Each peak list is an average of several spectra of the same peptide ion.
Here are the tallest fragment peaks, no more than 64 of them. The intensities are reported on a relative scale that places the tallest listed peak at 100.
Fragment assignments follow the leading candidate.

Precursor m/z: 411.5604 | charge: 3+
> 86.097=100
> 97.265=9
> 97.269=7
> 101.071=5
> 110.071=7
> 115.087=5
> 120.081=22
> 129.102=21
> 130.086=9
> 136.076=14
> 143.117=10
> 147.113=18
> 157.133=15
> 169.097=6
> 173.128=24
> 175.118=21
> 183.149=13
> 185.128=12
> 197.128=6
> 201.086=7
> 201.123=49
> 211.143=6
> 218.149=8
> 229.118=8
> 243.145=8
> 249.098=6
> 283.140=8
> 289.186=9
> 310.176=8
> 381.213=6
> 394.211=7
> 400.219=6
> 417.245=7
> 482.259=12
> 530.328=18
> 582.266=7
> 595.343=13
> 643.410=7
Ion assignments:
y1 +K: 147.113
y2 +A: 218.149
y3 +A: 289.186
y4 +Q: 417.245
y5 +L: 530.328
y6 +L: 643.410
b2 +TV: 201.123
y1-H2O: 129.102
y1-NH3: 130.086
y4-NH3: 400.219
a2: 173.128
int AL-CO: 157.133
int AL: 185.128
imm(L/I): 86.097
imm(Q): 101.071
First choice: TVASC[+57.0215]ALLQAAK (confidence 99%)
PTMs: carbamidomethylation on C5; Taxon: Escherichia coli; Residues whose order the peaks leave open: T1-V2, A3-A6

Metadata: Material from Escherichia coli was analysed. Method used for fragmentation: HCD.